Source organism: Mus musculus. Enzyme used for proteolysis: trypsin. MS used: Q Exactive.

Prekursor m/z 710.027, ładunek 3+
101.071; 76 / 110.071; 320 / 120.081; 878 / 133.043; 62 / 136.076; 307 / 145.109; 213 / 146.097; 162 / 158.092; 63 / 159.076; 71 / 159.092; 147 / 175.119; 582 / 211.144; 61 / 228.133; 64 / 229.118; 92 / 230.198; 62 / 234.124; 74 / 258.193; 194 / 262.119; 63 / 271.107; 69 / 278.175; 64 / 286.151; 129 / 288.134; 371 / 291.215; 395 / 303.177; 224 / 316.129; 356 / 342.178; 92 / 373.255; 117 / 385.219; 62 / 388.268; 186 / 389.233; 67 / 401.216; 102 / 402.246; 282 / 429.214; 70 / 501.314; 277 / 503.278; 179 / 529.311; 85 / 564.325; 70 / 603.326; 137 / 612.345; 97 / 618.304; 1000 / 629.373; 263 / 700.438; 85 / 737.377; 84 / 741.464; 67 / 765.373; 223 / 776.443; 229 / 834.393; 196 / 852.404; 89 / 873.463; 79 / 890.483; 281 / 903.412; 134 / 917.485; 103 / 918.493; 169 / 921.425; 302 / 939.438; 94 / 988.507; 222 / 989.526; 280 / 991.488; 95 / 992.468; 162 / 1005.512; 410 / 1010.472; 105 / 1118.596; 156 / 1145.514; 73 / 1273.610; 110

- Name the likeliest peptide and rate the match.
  {"(+144.10)-LMNDFSSALN(+0.98)NFQVVQR": "98%"}

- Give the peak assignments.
  618.304	b4
120.081	Imm-F
175.119	y1
1005.512	y8
921.425	b7-H2O
402.246	y3
890.483	y7
501.314	y4
629.373	y5
776.443	y6
303.177	y2
765.373	b5
145.109	cleaved tag
834.393	b6-H2O
258.193	b1
503.278	b3
992.468	b8-H2O
1118.596	y9
286.151	y2-NH3
1010.472	b8
612.345	y5-NH3
939.438	b7
229.118	int. LN(+0.98)
852.404	b6
737.377	a5
873.463	y7-NH3
101.071	Imm-Q
234.124	int. NF-CO
159.076	int. SA
389.233	b2
228.133	int. QV
262.119	int. NF
158.092	y1-NH3
230.198	a1
385.219	y3-NH3